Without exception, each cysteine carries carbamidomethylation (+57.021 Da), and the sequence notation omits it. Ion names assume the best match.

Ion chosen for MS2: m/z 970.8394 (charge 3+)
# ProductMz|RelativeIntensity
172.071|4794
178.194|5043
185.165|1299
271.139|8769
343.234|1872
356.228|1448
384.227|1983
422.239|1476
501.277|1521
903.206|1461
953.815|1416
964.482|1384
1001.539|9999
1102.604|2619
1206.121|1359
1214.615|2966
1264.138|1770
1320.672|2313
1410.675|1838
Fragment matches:
y(9): 1001.54
y(9)²⁺: 501.28
y(10): 1102.60
y(21)²⁺: 1214.62
y(22)²⁺: 1264.14
y(23)²⁺: 1320.67
b(2): 172.07
b(3): 271.14
b(4): 384.23
y(21)-NH3²⁺: 1206.12
a(4): 356.23
internal PPVQ: 422.24
Shortlist:
1. GNVLVCVLAHHFGKEFTPPVQAAYQK (toss-up)
Neutral mass: 2909.496 Da

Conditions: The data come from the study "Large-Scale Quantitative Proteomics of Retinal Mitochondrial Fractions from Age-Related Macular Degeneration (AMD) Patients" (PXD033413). The biological material was derived from Homo sapiens. Sample details: material: retinal pigment epithelium, organelle-enriched fraction; clinical group: early AMD (Minnesota Grading System stage 2). The proteins underwent trypsin digestion. What were the spectra measured on? Orbitrap Fusion Lumos.